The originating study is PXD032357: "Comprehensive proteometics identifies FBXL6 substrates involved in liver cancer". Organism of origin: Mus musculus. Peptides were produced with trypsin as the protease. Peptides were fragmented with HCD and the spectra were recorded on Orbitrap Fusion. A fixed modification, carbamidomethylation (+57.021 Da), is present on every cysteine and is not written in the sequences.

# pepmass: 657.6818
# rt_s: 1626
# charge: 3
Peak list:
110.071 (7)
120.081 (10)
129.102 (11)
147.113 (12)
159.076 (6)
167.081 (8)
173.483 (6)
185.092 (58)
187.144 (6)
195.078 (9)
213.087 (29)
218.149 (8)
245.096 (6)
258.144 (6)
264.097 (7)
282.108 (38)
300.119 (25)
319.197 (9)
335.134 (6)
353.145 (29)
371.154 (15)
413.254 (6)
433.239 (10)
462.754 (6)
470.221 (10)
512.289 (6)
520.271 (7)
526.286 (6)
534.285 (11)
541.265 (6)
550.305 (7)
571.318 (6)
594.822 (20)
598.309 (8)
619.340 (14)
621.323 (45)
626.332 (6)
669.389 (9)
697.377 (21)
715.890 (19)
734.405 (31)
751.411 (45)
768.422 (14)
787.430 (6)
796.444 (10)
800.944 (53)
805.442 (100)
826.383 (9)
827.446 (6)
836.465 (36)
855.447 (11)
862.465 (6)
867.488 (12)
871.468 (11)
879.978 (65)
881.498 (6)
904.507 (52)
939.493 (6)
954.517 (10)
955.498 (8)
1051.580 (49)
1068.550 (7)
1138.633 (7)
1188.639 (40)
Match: DPSAVAK[GG]HFVALSTNTAK, confident
PTMs: a diglycine remnant of ubiquitin on K7 | Molecular formula: C86H139N25O28 | Calculated mass: 1970.0221 Da | Error: +0.7 ppm | Explained intensity: 81% | Bond coverage: 17 of 17 | Observed mass: 1970.024 Da | Order not shown by the fragments: none
Peak assignments: 110.071 = imm. H, 120.081 = imm. F, 129.102 = y1-18, 147.113 = y1, 159.076 = internal SA, 185.092 = a2, 195.078 = b2-18, 213.087 = b2, 218.149 = y2, 258.144 = internal SAV, 282.108 = b3-18, 300.119 = b3, 319.197 = y3, 353.145 = b4-18, 371.154 = b4, 433.239 = y4, 470.221 = b5, 526.286 = y10(2+), 534.285 = y5, 541.265 = b6, 594.822 = y11(2+), 598.309 = internal AK[GG]HF, 619.340 = y17(3+), 621.323 = y6, 715.890 = y12(2+), 734.405 = y7, 751.411 = y13(2+), 787.430 = y8-18, 800.944 = y14(2+), 805.442 = y8, 827.446 = y15-18(2+), 836.465 = y15(2+), 871.468 = y16-17(2+), 879.978 = y16(2+), 904.507 = y9, 1051.580 = y10, 1188.639 = y11